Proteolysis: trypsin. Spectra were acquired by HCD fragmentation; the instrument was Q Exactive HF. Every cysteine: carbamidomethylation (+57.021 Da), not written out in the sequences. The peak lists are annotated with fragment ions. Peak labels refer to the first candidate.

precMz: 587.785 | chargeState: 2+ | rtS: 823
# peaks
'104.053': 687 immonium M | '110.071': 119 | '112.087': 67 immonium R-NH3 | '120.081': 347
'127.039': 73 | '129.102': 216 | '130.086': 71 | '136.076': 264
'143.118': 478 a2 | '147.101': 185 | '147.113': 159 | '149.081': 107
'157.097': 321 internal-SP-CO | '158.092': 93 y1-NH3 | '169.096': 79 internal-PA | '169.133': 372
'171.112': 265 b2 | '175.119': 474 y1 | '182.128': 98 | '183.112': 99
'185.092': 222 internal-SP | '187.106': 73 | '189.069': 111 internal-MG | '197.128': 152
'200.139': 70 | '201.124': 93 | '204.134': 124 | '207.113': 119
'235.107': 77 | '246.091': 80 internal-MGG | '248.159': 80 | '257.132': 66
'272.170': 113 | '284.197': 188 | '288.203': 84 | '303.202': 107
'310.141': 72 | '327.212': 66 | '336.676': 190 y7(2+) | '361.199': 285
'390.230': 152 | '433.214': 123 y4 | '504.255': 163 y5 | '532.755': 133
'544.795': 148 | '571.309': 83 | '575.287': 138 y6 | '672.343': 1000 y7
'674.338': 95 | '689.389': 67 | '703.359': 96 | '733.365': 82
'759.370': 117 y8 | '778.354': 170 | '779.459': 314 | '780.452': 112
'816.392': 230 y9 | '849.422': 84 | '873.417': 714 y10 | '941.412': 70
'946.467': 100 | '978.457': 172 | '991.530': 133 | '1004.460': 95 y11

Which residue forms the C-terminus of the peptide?
Residue: arginine (R).

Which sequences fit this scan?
{"GLMGGSPAAGSNR": "99%"}

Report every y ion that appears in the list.
y1, y4, y5, y6, y7, y8, y9, y10 and y11.